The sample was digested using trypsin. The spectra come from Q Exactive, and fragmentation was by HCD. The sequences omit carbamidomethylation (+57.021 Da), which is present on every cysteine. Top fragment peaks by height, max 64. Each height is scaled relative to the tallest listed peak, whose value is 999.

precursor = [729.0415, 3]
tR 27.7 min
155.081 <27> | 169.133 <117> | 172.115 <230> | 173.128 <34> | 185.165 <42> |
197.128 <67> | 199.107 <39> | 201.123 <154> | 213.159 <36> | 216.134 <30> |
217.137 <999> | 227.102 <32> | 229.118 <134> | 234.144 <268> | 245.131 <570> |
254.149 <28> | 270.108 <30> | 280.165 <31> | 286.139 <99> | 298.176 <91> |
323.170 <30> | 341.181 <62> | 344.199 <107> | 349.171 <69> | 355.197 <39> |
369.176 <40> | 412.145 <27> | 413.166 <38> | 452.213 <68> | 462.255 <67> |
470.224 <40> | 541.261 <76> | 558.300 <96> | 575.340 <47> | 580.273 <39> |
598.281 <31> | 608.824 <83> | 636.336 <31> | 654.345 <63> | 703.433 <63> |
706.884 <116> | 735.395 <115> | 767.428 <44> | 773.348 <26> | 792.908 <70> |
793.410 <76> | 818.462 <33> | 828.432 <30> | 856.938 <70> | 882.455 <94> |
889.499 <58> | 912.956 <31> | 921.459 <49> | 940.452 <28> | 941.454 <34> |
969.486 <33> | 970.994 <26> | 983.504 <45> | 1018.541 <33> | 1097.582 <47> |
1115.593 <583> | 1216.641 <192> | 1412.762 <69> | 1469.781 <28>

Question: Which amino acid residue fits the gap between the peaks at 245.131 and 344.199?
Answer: The spacing of 99.068 matches valine (V), whose residue mass is 99.068.

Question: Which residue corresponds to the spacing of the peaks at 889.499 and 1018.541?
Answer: The gap is 129.042, which matches glutamate (E), residue mass 129.043.

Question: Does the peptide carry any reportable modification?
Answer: Yes. The peptide carries the following: deamidation on N7.

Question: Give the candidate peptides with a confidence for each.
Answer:
#1 MIVEGAN[Deamidated]GPVTPEADKILDSK	very strong

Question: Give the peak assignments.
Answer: 155.08 int(GP); 169.13 int(PV-CO); 173.13 int(VT-CO); 185.17 int(IV-CO); 197.13 int(PV); 199.11 int(TP); 201.12 int(VT); 213.16 int(IV); 216.13 y2-H2O; 217.14 a2; 227.10 int(PE); 229.12 int(VE); 234.14 y2; 245.13 b2; 254.15 int(GPV); 270.11 int(N[Deamidated]GP); 280.17 int(PVT-H2O); 286.14 int(VEG); 298.18 int(PVT); 344.20 b3; 349.17 y3; 355.20 int(GPVT); 369.18 int(N[Deamidated]GPV); 413.17 int(PEAD); 462.26 y4; 541.26 int(PEADK); 558.30 y10++; 575.34 y5; 608.82 y11++; 654.35 int(PEADKI); 703.43 y6; 706.88 y13++; 735.40 y14++; 773.35 b8; 792.91 y15++; 793.41 y15++ 13C; 818.46 y7; 828.43 y16++; 856.94 y17++; 889.50 y8; 921.46 y18++; 970.99 y19++; 1018.54 y9; 1097.58 y10-H2O; 1115.59 y10; 1216.64 y11; 1412.76 y13; 1469.78 y14